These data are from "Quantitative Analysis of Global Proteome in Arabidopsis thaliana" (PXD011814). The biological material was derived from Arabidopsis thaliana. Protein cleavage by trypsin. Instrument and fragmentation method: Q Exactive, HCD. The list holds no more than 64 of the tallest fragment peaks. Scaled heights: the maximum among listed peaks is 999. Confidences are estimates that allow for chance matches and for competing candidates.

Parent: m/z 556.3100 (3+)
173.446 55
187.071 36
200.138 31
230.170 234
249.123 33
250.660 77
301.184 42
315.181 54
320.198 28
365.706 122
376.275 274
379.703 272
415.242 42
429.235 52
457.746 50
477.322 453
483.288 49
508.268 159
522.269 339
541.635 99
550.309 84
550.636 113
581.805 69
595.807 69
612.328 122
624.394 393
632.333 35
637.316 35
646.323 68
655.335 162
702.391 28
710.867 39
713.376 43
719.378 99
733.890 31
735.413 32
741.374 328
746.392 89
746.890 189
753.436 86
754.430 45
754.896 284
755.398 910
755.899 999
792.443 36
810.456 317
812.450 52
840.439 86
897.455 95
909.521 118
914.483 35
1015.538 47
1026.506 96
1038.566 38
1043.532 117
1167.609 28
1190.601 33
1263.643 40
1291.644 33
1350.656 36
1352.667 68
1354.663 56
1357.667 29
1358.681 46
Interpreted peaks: y1 +K[TMT6plex] 376.275; y2 +T 477.322; y3 +F 624.394; y4 +E 753.436; y5 +G 810.456; y6 +V 909.521; y7 +E 1038.566; y8 +E 1167.609; b2++ +[TMT6plex]-NR 250.660; b3++ +E 315.181; b4++ +E 379.703; b5++ +V 429.235; b6 +G 914.483; b6++ 457.746; b7 +E 1043.532; b7++ 522.269; b8 +F 1190.601; b8++ 595.807; b9 +T 1291.644; b9++ 646.323; y5-H2O 792.443; b2-NH3 483.288; b3-NH3 612.328; b4-NH3 741.374; b5-NH3 840.439; b6-NH3 897.455; b7-NH3 1026.506; b9-H2O++ 637.316; a7 1015.538; a9 1263.643; parent-H2O+++ 550.309; parent-NH3+++ 550.636; GE internal 187.071; FT internal 249.123; cleaved tag 230.170
Call: [TMT6plex]-NREEVGEFTK[TMT6plex]
Posterior probability: 99%
Could also be: none
Monoisotopic mass: 1665.9092 Da; Matched intensity: 53%; Bonds covered: 8 of 9; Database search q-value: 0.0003